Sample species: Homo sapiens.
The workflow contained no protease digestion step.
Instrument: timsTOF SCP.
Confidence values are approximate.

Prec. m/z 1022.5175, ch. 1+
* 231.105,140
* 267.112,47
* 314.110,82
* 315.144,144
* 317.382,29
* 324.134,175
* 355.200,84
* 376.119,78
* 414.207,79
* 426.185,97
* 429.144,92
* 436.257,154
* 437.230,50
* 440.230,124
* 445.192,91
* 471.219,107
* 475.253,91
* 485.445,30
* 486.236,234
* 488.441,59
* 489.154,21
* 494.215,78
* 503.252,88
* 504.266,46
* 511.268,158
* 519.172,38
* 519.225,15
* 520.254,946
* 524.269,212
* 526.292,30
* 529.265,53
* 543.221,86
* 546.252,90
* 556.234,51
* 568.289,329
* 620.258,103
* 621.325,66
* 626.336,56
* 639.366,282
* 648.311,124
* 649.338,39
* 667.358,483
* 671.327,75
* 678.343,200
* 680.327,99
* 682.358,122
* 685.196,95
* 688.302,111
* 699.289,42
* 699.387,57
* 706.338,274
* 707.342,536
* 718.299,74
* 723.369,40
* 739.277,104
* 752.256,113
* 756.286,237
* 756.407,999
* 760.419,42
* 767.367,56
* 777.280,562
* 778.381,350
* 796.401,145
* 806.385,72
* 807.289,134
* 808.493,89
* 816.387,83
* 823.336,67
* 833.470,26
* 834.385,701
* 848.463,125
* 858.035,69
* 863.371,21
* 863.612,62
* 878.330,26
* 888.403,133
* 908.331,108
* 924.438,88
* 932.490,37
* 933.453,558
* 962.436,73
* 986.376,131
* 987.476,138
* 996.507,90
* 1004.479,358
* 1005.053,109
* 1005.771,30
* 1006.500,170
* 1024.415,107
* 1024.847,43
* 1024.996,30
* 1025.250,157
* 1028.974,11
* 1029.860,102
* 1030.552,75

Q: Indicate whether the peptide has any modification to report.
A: No modification to report.

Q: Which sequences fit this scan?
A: HEGPVWQVA (confident)

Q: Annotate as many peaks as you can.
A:
- 267.112: b2
- 324.134: b3
- 440.230: internal-GPVW
- 486.236: y4-NH3
- 503.252: y4
- 511.268: internal-PVWQ
- 520.254: b5
- 678.343: a6
- 682.358: y6-NH3
- 688.302: b6-H2O
- 699.387: y6
- 706.338: b6
- 756.407: y7
- 816.387: b7-H2O
- 834.385: b7
- 933.453: b8
- 1004.479: parent-H2O

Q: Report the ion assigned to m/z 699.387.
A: Assignment for m/z 699.387: y6, i.e. the last 6 residues (PVWQVA), charge 1+.

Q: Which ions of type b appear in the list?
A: b2, b3, b5, b6, b7 and b8.

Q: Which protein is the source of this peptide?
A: Protein SEC13 homolog (SEC13, P55735), residues 56 to 64.

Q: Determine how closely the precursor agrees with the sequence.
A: Theory gives m/z 1022.5054; the error is then +11.8 ppm.